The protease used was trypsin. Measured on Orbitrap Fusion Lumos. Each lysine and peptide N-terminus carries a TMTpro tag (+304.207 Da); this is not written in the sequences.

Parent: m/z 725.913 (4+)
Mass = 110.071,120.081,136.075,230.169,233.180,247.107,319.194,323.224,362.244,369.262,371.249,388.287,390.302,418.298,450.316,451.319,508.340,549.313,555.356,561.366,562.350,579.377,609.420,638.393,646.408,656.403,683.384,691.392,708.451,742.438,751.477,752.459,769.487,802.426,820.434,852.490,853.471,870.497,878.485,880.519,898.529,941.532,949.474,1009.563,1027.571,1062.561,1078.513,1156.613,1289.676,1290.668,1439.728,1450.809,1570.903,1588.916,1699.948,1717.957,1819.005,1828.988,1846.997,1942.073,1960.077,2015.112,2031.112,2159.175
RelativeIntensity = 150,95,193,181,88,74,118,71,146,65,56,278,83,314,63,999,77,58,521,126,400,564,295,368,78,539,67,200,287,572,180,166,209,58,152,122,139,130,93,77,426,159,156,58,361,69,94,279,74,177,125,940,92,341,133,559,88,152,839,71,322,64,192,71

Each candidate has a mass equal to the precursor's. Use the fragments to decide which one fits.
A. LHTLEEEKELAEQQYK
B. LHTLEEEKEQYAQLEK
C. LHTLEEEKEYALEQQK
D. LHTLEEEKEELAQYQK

The answer is D. b and y ions matched in the spectrum: 14 for A, 10 for B, 11 for C and 18 for D.

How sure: almost certain, 99%
Assignments: 110.071 [immonium H]; 136.075 [immonium Y]; 390.302 [a1]; 418.298 [b1]; 451.319 [y1]; 555.356 [b2]; 561.366 [y2-18]; 562.350 [y2-17]; 579.377 [y2]; 638.393 [b3-18]; 656.403 [b3]; 691.392 [internal EEK]; 742.438 [y3]; 751.477 [b4-18]; 769.487 [b4]; 820.434 [internal EEEK]; 852.490 [y4-18]; 853.471 [y4-17]; 870.497 [y4]; 880.519 [b5-18]; 898.529 [b5]; 941.532 [y5]; 1009.563 [b6-18]; 1027.571 [b6]; 1156.613 [b7]; 1450.809 [p^2]; 1570.903 [b8-18]; 1588.916 [b8]; 1699.948 [b9-18]; 1717.957 [b9]; 1819.005 [a10]; 1828.988 [b10-18]; 1846.997 [b10]; 1942.073 [b11-18]; 1960.077 [b11]; 2031.112 [b12]; 2159.175 [b13]